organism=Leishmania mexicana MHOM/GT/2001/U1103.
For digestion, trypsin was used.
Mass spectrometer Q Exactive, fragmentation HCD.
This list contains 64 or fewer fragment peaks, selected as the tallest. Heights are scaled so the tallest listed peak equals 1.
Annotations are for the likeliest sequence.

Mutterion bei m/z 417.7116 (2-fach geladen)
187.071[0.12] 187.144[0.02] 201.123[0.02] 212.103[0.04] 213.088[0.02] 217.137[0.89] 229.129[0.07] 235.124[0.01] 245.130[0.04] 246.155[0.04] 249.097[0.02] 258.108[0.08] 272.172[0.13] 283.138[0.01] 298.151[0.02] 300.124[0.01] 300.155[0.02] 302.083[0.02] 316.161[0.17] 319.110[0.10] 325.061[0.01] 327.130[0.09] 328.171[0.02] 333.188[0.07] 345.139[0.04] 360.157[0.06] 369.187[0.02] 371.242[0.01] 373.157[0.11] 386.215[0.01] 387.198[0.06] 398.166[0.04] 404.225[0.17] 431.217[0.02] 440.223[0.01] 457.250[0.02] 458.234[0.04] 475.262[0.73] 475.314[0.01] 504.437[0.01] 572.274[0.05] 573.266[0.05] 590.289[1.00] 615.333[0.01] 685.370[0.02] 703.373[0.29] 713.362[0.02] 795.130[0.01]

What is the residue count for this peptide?
8 residues in total.

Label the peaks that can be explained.
246.155: y2, 333.188: y3, 404.225: y4, 475.262: y5, 590.289: y6, 703.373: y7, 245.130: b2, 360.157: b3, 229.129: y2-NH3, 316.161: y3-NH3, 386.215: y4-H2O, 387.198: y4-NH3, 457.250: y5-H2O, 458.234: y5-NH3, 572.274: y6-H2O, 573.266: y6-NH3, 217.137: a2, 187.071: internal DA, 258.108: internal DAA, 300.155: internal LDA, 345.139: internal DAAS

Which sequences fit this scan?
MLDAASAR
How sure: 99%